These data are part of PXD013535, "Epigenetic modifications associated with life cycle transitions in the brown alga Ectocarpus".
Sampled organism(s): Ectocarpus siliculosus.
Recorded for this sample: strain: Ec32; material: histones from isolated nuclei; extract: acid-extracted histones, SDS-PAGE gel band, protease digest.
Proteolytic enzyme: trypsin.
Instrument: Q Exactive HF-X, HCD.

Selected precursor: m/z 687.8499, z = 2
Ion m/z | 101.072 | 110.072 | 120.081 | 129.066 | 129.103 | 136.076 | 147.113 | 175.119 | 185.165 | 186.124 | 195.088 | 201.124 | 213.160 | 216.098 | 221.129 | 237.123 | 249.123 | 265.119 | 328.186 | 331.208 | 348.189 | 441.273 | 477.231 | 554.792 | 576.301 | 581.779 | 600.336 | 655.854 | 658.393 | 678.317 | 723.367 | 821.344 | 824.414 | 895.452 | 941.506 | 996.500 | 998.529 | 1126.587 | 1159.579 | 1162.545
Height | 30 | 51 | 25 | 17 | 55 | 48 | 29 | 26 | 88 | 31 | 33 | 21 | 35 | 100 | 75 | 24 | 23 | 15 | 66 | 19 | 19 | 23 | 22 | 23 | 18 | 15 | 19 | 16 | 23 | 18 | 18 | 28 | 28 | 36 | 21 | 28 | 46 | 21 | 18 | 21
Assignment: VLDLITHM(ox)DKSS (confidence 90%)
Monoisotopic mass: 1373.6861 Da
Share of listed intensity explained: 27%
Cleavages seen: 4 of 11
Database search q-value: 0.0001
Measured neutral mass: 1373.685 Da
Order not fixed by the main ion series: V1-L2, T6-S12
Fragment ions:
ion	m/z
imm(H)	110.072
a2	185.165
b2	213.160
b3	328.186
b4	441.273
y10(2+)	581.779
precursor-64(2+)	655.854
y7	821.344
y10	1162.545
Likely interfering peptide: TNYTATFVENSK, 2+, precursor 687.83. Ions: y1 147.113, b2 216.098, y3 348.189, y4 477.231, y5 576.301, y6 723.367, y7 824.414, y8 895.452, y9 996.500